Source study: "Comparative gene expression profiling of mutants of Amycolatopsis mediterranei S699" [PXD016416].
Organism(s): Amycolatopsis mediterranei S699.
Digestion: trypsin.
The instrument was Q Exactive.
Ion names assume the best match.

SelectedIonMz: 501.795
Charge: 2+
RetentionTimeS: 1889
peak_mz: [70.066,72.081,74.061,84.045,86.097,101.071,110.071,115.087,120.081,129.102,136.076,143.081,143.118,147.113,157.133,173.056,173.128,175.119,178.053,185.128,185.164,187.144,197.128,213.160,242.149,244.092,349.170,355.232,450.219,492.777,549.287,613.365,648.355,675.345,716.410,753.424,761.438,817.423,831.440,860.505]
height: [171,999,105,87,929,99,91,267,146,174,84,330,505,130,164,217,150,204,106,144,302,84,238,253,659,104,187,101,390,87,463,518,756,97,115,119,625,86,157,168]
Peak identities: y1 (147.11) | y3 (349.17) | y4 (450.22) | y5 (549.29) | y6 (648.36) | y7 (761.44) | y8 (860.51) | b2 (143.08) | b3 (242.15) | b4 (355.23) | y1-H2O (129.10) | a2 (115.09) | int. VL-CO (185.16) | int. VL (213.16) | imm V (72.08) | imm T (74.06) | imm L/I (86.10)
Sequence: AAVLVVTSDK
Confidence: 0.99
Alternatives: none
Calculated monoisotopic mass: 1001.5757 Da; Explained intensity: 64%; Source protein: ATP synthase gamma chain (atpG, A0A9R0P518); Species: Amycolatopsis mediterranei; Neutral mass: 1001.575 Da